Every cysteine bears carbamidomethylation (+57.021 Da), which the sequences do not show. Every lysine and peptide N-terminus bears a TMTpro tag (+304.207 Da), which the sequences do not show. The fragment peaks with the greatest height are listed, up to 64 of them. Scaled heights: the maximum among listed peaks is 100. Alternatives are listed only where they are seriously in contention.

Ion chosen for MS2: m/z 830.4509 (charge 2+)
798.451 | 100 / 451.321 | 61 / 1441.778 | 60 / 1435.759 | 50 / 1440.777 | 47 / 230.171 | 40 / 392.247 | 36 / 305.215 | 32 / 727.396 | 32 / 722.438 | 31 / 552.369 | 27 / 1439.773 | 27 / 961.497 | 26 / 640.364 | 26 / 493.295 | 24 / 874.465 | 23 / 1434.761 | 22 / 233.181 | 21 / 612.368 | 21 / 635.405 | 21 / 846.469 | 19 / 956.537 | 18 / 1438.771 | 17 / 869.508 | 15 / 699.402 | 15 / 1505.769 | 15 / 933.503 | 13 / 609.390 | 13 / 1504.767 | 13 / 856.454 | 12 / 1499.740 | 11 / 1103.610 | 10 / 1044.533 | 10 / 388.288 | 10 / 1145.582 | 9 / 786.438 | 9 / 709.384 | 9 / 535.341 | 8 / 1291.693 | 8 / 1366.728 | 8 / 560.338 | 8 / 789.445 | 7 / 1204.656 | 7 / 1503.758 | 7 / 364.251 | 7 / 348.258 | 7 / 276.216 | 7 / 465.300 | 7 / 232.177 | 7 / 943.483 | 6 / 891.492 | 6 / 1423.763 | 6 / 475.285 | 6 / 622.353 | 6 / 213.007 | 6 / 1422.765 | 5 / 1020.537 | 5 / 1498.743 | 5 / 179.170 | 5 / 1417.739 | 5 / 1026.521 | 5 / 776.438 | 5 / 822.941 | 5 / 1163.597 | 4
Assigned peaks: 798.451 prec-CH4SO 2+ | 451.321 y1 | 392.247 b1 | 305.215 cleaved tag | 727.396 b4 | 722.438 y4-CH4SO | 552.369 y2 | 961.497 b6 | 640.364 b3 | 493.295 b2 | 874.465 b5 | 612.368 a3 | 635.405 y3-CH4SO | 846.469 a5 | 956.537 y6-CH4SO | 869.508 y5-CH4SO | 699.402 y3 | 933.503 y5 | 856.454 b5-H2O | 1103.610 y7-CH4SO | 1044.533 b7-CH4SO | 1145.582 b8-CH4SO | 786.438 y4 | 709.384 b4-H2O | 535.341 y2-NH3 | 1204.656 y8-CH4SO | 364.251 a1 | 465.300 a2 | 943.483 b6-H2O | 475.285 b2-H2O | 622.353 b3-H2O | 1020.537 y6
Call: STFSFSM[+15.9949]TK - 0.99
Formula: C62[13C]14H120N12[15N]4O22S; Mass error: +2.3 ppm; Explained intensity: 59%; Cleavages seen: 8 of 8; From protein: Nuclear pore complex protein Nup153 (NUP153, P49790); Residues: 1149-1157; Observed mass: 1658.887 Da

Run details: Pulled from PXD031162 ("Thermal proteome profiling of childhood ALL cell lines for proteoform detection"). The specimen is from Homo sapiens. Sample conditions: material: cells; health: childhood B cell precursor acute lymphoblastic leukemia; extract: soluble protein after heat treatment; fraction: 56. Cleavage enzyme: trypsin. The mass spectrometer used was Q Exactive HF, with HCD as the fragmentation method.